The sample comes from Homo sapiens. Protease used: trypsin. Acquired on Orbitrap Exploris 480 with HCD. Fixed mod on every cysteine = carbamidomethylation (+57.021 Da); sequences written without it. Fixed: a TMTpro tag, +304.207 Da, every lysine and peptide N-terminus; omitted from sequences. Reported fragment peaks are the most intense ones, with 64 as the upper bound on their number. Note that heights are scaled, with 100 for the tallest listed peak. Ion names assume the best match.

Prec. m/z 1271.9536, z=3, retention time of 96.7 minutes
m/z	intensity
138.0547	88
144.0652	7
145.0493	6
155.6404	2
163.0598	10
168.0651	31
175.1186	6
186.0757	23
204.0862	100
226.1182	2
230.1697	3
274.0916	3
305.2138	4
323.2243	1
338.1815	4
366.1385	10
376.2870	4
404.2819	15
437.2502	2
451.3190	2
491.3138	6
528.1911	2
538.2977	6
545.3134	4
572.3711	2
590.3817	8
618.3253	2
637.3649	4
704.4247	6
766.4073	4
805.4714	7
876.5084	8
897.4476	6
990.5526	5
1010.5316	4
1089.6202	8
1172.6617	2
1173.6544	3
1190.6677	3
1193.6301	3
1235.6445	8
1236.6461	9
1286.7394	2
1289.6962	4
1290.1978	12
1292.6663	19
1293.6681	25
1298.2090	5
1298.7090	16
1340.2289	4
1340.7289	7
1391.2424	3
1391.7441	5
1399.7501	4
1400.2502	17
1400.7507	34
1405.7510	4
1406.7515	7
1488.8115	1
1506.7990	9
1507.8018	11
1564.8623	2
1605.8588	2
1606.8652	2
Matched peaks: 175.1186 -> y1 +R, 338.1815 -> y2 +Y, 437.2502 -> y3 +V, 538.2977 -> y4 +T, 637.3649 -> y5 +V, 766.4073 -> y6 +E, 897.4476 -> y7 +M, 1010.5316 -> y8 +L, 1235.6445 -> y10 +PQ, 618.3253 -> y10(2+), 1292.6663 -> y11 +G, 1405.7510 -> y12 +L, 1506.7990 -> y13 +T, 1605.8588 -> y14 +V, 404.2819 -> b1 +V, 491.3138 -> b2 +S, 590.3817 -> b3 +V, 704.4247 -> b4 +N, 805.4714 -> b5 +T, 876.5084 -> b6 +A, 990.5526 -> b7 +N, 1089.6202 -> b8 +V, 1190.6677 -> b9 +T, 572.3711 -> b3-H2O, 1172.6617 -> b9-H2O, 376.2870 -> a1, 138.0547 -> HexNAc fragment oxonium, 144.0652 -> HexNAc fragment oxonium, 168.0651 -> HexNAc-2H2O oxonium, 186.0757 -> HexNAc-H2O oxonium, 204.0862 -> HexNAc oxonium, 366.1385 -> HexHexNAc oxonium, 528.1911 -> Hex2HexNAc oxonium, 1298.2090 -> Y0(2+), 1399.7501 -> Y1(2+), 226.1182 -> PQ internal, 305.2138 -> cleaved tag, 1236.6461 -> y10 isotope, 1293.6681 -> y11 isotope, 1298.7090 -> Y0(2+) isotope, 1400.2502 -> Y1(2+) isotope, 1400.7507 -> Y1(2+) 2nd isotope, 1406.7515 -> y12 isotope, 1507.8018 -> y13 isotope, 1606.8652 -> y14 isotope
Best hit: VSVNTAN[Glycan:HexNAc2Hex5]VTLGPQLMEVTVYR at M+2 - fairly high
PTMs: an N-glycan of composition HexNAc2Hex5 on N7; Elemental formula: C154[13C]7H268N30[15N]2O70S; Calculated monoisotopic mass: 3810.8291 Da; Share of listed intensity explained: 88%; Bonds covered: 19 of 20; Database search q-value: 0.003; Species: Homo sapiens